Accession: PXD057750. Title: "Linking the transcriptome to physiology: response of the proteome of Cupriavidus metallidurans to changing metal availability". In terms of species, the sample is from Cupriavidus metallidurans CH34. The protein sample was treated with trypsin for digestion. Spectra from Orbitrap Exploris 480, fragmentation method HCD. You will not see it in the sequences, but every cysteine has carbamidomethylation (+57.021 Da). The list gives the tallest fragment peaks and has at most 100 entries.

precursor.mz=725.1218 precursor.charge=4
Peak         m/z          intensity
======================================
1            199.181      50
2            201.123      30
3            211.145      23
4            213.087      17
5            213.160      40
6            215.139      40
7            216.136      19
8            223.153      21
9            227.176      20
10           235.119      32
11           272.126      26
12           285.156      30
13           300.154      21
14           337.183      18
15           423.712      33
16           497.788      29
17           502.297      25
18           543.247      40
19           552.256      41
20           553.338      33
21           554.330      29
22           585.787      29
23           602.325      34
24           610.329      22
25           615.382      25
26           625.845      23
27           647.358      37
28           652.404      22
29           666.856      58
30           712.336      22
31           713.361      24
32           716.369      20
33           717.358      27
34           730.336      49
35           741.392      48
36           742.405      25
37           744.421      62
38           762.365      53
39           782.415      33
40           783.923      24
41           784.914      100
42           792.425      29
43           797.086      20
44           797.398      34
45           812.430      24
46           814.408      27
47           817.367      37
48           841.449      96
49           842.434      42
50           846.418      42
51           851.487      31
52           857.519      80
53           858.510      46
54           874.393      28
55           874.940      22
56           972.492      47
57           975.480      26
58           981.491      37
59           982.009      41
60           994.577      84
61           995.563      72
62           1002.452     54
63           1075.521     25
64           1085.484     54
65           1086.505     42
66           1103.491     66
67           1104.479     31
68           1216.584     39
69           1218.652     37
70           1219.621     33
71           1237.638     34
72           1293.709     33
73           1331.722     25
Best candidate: VRTDEESGQTIISGMGELHLEILVDR
Certainty: 0.99
Formula: C122H205N35O44S
Protein's organism: Cupriavidus metallidurans
Observed mass: 2896.458 Da
Interpreted peaks: 199.181 int(II-CO) | 201.123 int(IS) | 213.160 int(LV) | 215.139 int(TI) | 227.176 int(II) | 300.154 int(GEL) | 497.788 y8^2 | 502.297 y4 | 543.247 b10-H2O^2 | 552.256 b10^2 | 554.330 y9^2 | 610.329 y10-NH3^2 | 615.382 y5 | 647.358 y11^2 | 712.336 b6-H2O | 730.336 b6 | 741.392 y13^2 | 744.421 y6 | 784.914 y14^2 | 817.367 b7 | 841.449 y15^2 | 857.519 y7 | 874.393 b8 | 994.577 y8 | 1002.452 b9 | 1085.484 b10-H2O | 1103.491 b10 | 1216.584 b11 | 1293.709 y11
Likely interfering peptide: KPEVVVCYLATAPHIFVPICEQLGR, 4+, precursor 724.89. Ions: 553.338 b5 | 602.325 y5 | 652.404 b6 | 812.430 b7 | 972.492 y8